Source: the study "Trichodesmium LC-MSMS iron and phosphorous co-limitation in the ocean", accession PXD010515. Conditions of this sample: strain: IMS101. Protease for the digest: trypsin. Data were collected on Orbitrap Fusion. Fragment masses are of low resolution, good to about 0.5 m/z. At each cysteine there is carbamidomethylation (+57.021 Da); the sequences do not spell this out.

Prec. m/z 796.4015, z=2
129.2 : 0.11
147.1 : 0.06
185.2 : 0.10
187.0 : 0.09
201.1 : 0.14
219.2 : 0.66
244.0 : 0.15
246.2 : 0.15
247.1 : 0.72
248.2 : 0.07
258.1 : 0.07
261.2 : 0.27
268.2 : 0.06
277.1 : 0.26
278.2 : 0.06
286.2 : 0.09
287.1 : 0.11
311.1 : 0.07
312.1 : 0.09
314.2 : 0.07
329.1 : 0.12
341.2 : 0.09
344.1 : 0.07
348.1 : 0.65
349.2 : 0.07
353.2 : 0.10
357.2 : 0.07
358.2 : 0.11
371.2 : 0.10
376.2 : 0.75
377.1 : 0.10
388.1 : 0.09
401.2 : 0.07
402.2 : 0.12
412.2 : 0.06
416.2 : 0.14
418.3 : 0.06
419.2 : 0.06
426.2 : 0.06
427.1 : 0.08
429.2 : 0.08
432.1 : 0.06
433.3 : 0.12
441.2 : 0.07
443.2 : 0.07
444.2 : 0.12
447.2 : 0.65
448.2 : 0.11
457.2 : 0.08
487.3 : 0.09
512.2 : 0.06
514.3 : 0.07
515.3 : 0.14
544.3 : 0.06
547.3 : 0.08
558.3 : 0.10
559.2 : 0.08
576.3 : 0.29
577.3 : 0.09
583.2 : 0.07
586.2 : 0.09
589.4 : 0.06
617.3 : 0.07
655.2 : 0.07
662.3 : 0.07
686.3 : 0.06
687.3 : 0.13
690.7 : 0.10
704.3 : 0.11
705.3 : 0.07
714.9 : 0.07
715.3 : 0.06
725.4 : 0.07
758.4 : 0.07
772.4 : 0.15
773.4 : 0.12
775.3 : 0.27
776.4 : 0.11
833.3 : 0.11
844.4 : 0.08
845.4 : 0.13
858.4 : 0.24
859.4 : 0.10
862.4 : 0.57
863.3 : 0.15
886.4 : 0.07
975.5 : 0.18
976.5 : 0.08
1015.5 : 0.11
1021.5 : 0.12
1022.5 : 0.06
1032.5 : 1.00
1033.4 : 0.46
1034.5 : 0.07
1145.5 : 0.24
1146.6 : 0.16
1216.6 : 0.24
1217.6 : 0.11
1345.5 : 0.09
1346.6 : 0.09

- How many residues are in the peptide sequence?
  Peptide length = 15 residues.

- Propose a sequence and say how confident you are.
  VFEAIGLSAQEADNK [0.99]

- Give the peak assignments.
  - y1, 147.1
- y2, 261.2
- y5, 576.3
- y6, 704.3
- y7, 775.3
- y7^2, 388.1
- y8, 862.4
- y9, 975.5
- y10, 1032.5
- y13, 1345.5
- b2, 247.1
- b6, 617.3
- y1-H2O, 129.2
- y5-H2O, 558.3
- y6-H2O, 686.3
- y6-NH3, 687.3
- y7-NH3, 758.4
- y8-H2O, 844.4
- y10-NH3, 1015.5
- a2, 219.2
- a3, 348.1
- a6, 589.4
- b3-H2O or y3-H2O, 358.2
- y3 or b3, 376.2
- y4 or b4, 447.2
- y11 or b11, 1145.5
- y12 or b12, 1216.6
- y5 iso1, 577.3
- y6 iso1, 705.3
- y7 iso1, 776.4
- y8 iso1, 863.3
- y9 iso1, 976.5
- y10 iso1, 1033.4
- y13 iso1, 1346.6

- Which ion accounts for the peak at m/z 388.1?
  What appears at m/z 388.1 is y7^2, namely the last 7 residues (AQEADNK), charge 2+.

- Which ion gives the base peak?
  Peak m/z 1032.5 -> y10: the last 10 residues (GLSAQEADNK), charge 1+.